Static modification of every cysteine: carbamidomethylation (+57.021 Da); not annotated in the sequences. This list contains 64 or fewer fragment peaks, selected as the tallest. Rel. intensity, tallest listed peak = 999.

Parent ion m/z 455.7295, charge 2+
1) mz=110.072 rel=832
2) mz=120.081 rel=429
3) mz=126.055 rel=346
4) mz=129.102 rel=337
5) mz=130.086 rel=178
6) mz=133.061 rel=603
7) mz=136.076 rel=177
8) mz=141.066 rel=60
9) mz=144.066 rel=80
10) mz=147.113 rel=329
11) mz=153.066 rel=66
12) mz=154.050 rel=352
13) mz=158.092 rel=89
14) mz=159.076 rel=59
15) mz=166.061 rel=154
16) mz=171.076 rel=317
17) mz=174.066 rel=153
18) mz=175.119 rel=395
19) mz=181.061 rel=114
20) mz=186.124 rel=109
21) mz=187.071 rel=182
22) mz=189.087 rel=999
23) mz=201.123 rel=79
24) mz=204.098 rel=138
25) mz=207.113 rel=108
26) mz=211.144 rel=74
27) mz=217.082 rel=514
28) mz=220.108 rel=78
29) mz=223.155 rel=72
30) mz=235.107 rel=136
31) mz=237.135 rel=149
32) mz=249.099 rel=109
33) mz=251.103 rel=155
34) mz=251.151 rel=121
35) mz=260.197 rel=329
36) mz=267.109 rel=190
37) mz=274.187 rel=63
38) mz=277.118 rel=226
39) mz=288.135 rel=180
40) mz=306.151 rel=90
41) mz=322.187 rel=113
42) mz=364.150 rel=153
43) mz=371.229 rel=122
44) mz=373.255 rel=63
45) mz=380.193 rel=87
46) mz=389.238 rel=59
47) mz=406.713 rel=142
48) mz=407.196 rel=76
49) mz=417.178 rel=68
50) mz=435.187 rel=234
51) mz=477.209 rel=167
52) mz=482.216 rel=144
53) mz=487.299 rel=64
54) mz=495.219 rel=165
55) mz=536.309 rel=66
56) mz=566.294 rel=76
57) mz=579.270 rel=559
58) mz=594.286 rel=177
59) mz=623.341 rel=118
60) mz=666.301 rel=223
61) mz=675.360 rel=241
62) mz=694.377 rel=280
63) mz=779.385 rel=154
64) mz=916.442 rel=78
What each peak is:
147.113: y1 +K
260.197: y2 +I
389.238: y3 +E
536.309: y4 +F
623.341: y5 +S
694.377: y6 +A
217.082: b2 +SE
129.102: y1-H2O
130.086: y1-NH3
371.229: y3-H2O
189.087: a2
364.150: int. SFE
435.187: int. EASF
120.081: imm. F
Interpretation: SEASFEIK (confidence 0.99)
Calculated monoisotopic mass: 909.4444 Da
Measured neutral mass: 909.444 Da

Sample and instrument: Organisms in this study: Spodoptera frugiperda and Trichoplusia ni. Sample conditions: strain: Sf21; material: cells; extract: tryptic peptides, high pH reversed-phase prefractionated; method: MaxQuant Andromeda peak list, HCD FTMS. The protease here was trypsin. Where isotope peaks gave a fragment's charge, it was converted to its singly charged m/z.